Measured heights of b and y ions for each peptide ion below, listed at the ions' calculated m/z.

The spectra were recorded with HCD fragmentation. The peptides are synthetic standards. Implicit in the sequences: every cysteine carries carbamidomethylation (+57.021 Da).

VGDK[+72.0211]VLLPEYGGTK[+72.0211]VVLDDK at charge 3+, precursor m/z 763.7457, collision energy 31
-----
147.113 [67] [y1+]
262.140 [100] [y2+]
272.124 [1] [b3+]
286.158 [4] [b5++]
377.167 [62] [y3+]
399.242 [30] [b7++]
444.755 [3] [y7++]
472.240 [31] [b4+]
490.251 [66] [y4+]
523.790 [8] [y9++]
552.301 [2] [y10++]
571.309 [50] [b5+]
589.319 [72] [y5+]
622.332 [1] [b11++]
633.832 [6] [y11++]
684.393 [86] [b6+]
688.388 [60] [y6+]
701.367 [4] [b13++]
746.880 [50] [y13++]
797.477 [67] [b7+]
803.422 [2] [y14++]
850.959 [2] [b15++]
859.964 [2] [y15++]
888.504 [31] [y7+]
894.529 [7] [b8+]
900.493 [2] [b16++]
989.551 [15] [y8+]
1023.572 [6] [b9+]
1046.573 [15] [y9+]
1103.594 [66] [y10+]
1243.657 [6] [b11+]
1266.658 [39] [y11+]
1395.700 [5] [y12+]
1401.726 [1] [b13+]
1492.753 [10] [y13+]
-----

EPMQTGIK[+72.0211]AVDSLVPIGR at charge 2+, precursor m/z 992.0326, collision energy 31
-----
175.119 [100] [y1+]
227.103 [13] [b2+]
232.140 [11] [y2+]
358.143 [13] [b3+]
442.277 [40] [y4+]
541.346 [4] [y5+]
621.805 [5] [b11++]
644.271 [4] [b6+]
654.430 [3] [y6+]
665.321 [3] [b12++]
741.462 [16] [y7+]
749.435 [2] [y14++]
757.355 [2] [b7+]
771.398 [16] [b14++]
813.465 [5] [y15++]
856.489 [16] [y8+]
955.557 [15] [y9+]
957.471 [4] [b8+]
1026.594 [32] [y10+]
1028.508 [1] [b9+]
1226.710 [6] [y11+]
1242.604 [5] [b11+]
1329.635 [4] [b12+]
1339.794 [5] [y12+]
1396.816 [12] [y13+]
1497.864 [7] [y14+]
1541.788 [18] [b14+]
1625.922 [5] [y15+]
-----

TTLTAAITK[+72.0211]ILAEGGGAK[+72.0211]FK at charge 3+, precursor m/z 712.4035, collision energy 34
-----
147.113 [9] [y1+]
203.103 [23] [b2+]
294.181 [24] [y2+]
316.187 [7] [b3+]
417.234 [6] [b4+]
487.282 [6] [b9++]
488.271 [4] [b5+]
494.297 [28] [y3+]
543.824 [3] [b10++]
559.309 [16] [b6+]
565.334 [14] [y4+]
622.356 [17] [y5+]
672.393 [15] [b7+]
679.377 [30] [y6+]
736.399 [100] [y7+]
773.440 [5] [b8+]
824.469 [5] [y15++]
865.441 [58] [y8+]
936.479 [95] [y9+]
973.556 [15] [b9+]
1049.563 [58] [y10+]
1086.641 [8] [b10+]
1162.647 [17] [y11+]
1362.763 [5] [y12+]
1463.810 [3] [y13+]
-----

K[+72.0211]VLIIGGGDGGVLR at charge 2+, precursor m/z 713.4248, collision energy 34
-----
175.119 [14] [y1+]
288.203 [3] [y2+]
300.192 [62] [b2+]
413.276 [75] [b3+]
444.293 [1] [y4+]
450.749 [1] [y10++]
501.314 [37] [y5+]
526.360 [13] [b4+]
616.341 [1] [y6+]
639.444 [1] [b5+]
673.363 [4] [y7+]
730.384 [14] [y8+]
787.406 [99] [y9+]
900.490 [100] [y10+]
1013.574 [48] [y11+]
1126.658 [69] [y12+]
1225.726 [6] [y13+]
-----

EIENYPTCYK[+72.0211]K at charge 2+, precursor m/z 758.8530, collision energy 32
-----
147.113 [74] [y1+]
243.134 [100] [b2+]
347.229 [37] [y2+]
372.177 [21] [b3+]
434.715 [3] [y6++]
486.219 [24] [b4+]
510.292 [34] [y3+]
649.283 [26] [b5+]
868.423 [16] [y6+]
1170.477 [1] [b9+]
-----

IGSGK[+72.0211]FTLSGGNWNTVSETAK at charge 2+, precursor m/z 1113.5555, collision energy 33
-----
147.113 [20] [y1+]
218.150 [12] [y2+]
258.145 [30] [b3+]
315.166 [9] [b4+]
319.198 [35] [y3+]
448.240 [10] [y4+]
515.282 [21] [b5+]
535.272 [100] [y5+]
632.302 [11] [y12++]
634.341 [31] [y6+]
662.351 [8] [b6+]
735.388 [33] [y7+]
849.431 [30] [y8+]
1035.510 [13] [y9+]
1149.553 [12] [y10+]
1206.575 [21] [y11+]
1263.596 [64] [y12+]
1350.628 [71] [y13+]
1463.713 [37] [y14+]
1564.760 [42] [y15+]
1711.829 [19] [y16+]
-----